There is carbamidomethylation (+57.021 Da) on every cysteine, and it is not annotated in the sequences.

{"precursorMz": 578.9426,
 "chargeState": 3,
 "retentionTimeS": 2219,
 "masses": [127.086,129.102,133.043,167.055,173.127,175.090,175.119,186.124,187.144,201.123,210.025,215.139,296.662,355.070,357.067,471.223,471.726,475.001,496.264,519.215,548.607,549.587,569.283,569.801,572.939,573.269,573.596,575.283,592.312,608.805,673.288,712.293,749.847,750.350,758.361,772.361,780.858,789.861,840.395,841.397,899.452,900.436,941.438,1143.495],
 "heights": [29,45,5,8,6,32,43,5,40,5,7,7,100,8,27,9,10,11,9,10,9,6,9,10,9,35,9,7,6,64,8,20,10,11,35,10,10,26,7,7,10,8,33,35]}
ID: AMCRPGVQQDSSSRR (fairly high)
Modifications: only the fixed ones | Formula: C66H115N27O24S2 | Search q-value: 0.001 | Residues the ladder does not order: A1-R4, P5-G6, Q8-D10, S11-R14
Fragment matches: 133.043 imm(C(cam)); 175.090 a2; 175.119 y1; 296.662 y5++; 471.223 internal VQQD; 519.215 b4; 572.939 prec-H2O+++; 573.269 prec-NH3+++; 575.283 y5-NH3; 592.312 y5; 608.805 y11++; 673.288 b6; 758.361 y13-NH3++; 772.361 b7; 780.858 b14++; 1143.495 b10

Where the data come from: Biological source: Drosophila melanogaster. Conditions of this sample: material: whole larvae lysate; extract: anti-Myc immunoprecipitation. The proteins had been digested by trypsin. The data come from Q Exactive.